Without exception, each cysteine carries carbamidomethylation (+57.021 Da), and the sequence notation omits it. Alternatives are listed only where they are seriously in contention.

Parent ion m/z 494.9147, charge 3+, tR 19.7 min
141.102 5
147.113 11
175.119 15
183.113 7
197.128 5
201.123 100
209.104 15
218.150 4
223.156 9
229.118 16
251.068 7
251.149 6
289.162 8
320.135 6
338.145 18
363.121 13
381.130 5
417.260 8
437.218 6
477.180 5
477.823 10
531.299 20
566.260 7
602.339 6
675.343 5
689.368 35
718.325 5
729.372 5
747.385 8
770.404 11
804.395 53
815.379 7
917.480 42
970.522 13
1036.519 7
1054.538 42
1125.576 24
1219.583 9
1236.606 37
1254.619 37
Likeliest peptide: DLEAHIDSANKNR, firm, 99%
Molecular formula: C60H99N21O23
Monoisotopic mass: 1481.7223 Da
Precursor mass error: +0.0 ppm
Protein match: Myosin-9 (MYH9, P35579)
Protein positions: 1621-1633
Stretches of unproven order: D1-L2
Interpreted peaks: y1+ 175.119; y2+ 289.162; y3+ 417.260; y4+ 531.299; y5+ 602.339; y6+ 689.368; y7+ 804.395; y8+ 917.480; y9+ 1054.538; y10+ 1125.576; y11+ 1254.619; b2+ 229.118; b5+ 566.260; y11-H2O+ 1236.606; a2+ 201.123; internal AH 209.104; internal HI-CO 223.156; internal HI 251.149; internal EAH-H2O 320.135; internal EAH 338.145; internal AHID 437.218

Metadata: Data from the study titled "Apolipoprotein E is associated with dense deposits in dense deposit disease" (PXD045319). Organism of origin: Homo sapiens. Conditions of this sample: material: laser-microdissected glomeruli (FFPE kidney biopsy); clinical group: C3 glomerulonephritis. Proteolysis was carried out with trypsin.